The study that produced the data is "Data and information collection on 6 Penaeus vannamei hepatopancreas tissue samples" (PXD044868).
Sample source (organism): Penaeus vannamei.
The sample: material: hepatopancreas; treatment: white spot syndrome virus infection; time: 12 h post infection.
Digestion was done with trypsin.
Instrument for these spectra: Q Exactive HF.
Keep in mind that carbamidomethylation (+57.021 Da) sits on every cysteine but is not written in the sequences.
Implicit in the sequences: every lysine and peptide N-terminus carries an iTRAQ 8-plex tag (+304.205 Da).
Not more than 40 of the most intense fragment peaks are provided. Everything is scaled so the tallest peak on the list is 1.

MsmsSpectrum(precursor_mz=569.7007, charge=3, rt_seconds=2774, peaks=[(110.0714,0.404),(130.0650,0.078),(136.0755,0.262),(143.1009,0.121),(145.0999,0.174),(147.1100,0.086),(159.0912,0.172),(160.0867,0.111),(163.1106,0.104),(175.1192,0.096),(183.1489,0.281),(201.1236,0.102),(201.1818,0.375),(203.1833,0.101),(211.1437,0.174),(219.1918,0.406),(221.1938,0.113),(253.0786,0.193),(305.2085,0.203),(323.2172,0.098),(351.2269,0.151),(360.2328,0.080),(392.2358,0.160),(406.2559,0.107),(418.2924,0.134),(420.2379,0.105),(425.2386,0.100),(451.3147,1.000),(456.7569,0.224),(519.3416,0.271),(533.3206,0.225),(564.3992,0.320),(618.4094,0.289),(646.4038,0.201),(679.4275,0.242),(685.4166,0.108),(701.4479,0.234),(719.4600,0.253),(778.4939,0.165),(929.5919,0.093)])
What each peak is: y1 451.31, y2 564.40, b3 618.41, b2 519.34, b4 719.46, y3 679.43, b4-H2O 701.45, whole tag 305.21, y4 778.49, b1 406.26, int(PIVD) 425.24, b6 929.59
Interpretation: TLVTPIVDIK
ID confidence: secure
Other contenders: none
PTMs: only the fixed ones | Elemental formula: C65[13C]14H139N17[15N]2O21 | Calculated mass: 1706.0803 Da | Explained intensity: 40% | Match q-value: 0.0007 | From protein: Beta-1,3-glucan binding protein (C7M84_011250, A0A423T1V1) | Position in protein: 370-379 | Neutral mass: 1706.080 Da | Termini: one end was not made by the enzyme | Order taken from the database: P5-I6